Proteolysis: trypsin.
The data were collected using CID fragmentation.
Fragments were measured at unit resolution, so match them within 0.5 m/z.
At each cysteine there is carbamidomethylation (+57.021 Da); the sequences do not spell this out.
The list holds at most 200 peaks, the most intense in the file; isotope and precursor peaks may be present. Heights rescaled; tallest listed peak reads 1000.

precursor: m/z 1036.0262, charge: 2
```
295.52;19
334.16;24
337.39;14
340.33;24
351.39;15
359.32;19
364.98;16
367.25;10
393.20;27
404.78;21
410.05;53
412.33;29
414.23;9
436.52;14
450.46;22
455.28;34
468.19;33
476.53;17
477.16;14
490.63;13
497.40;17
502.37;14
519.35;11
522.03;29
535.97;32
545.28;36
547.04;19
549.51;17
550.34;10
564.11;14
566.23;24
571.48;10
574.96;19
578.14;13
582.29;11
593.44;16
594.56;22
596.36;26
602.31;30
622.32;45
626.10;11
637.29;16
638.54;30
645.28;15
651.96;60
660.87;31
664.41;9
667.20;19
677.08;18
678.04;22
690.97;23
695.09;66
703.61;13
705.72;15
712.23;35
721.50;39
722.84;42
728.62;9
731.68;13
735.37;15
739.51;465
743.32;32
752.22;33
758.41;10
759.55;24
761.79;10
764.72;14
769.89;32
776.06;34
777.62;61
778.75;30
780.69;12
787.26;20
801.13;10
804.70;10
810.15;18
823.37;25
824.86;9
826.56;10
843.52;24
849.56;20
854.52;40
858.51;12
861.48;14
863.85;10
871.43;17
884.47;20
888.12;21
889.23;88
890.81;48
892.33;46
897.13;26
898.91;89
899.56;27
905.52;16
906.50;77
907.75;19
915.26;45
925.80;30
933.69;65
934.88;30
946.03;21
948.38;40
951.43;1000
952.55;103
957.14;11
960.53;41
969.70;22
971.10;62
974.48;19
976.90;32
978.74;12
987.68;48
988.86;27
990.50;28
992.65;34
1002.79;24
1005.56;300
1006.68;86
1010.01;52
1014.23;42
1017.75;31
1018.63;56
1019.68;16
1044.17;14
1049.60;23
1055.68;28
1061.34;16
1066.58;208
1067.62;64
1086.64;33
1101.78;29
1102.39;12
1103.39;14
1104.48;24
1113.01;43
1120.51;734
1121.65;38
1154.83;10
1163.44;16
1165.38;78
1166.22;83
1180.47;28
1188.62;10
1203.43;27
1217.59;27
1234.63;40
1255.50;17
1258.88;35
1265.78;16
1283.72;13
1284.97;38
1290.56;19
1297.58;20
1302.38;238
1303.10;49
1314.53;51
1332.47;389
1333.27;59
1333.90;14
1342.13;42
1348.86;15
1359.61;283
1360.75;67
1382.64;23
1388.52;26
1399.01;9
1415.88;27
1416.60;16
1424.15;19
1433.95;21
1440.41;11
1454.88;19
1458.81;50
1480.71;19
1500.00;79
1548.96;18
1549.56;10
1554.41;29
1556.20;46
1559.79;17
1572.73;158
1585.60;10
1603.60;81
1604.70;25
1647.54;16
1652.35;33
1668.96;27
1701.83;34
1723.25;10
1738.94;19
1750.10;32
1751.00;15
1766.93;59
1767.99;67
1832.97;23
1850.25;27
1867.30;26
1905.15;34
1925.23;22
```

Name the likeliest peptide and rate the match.
GSIQINVGHVDPDTGLYTGK
Match probability: 99%

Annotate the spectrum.
* 468.19 = y4
* 739.51 = y7
* 854.52 = y8
* 951.43 = y9
* 1066.58 = y10
* 1165.38 = y11
* 1302.38 = y12
* 1359.61 = y13
* 1458.81 = y14
* 1572.73 = y15
* 712.23 = b7
* 906.50 = b9
* 1005.56 = b10
* 1120.51 = b11
* 1217.59 = b12
* 1332.47 = b13
* 1603.60 = b16
* 1766.93 = b17
* 596.36 = b6-NH3
* 752.22 = b8-NH3
* 889.23 = b9-NH3
* 1314.53 = b13-H2O
* 898.91 = y17-H2O++ or y17-NH3++
* 952.55 = y9 13C
* 1006.68 = b10 13C
* 1067.62 = y10 13C
* 1121.65 = b11 13C
* 1360.75 = y13 13C
* 1604.70 = b16 13C
* 1767.99 = b17 13C

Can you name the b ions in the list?
b7, b9, b10, b11, b12, b13, b16 and b17.

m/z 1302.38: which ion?
Peak m/z 1302.38 -> y12: the last 12 residues (HVDPDTGLYTGK), charge 1+.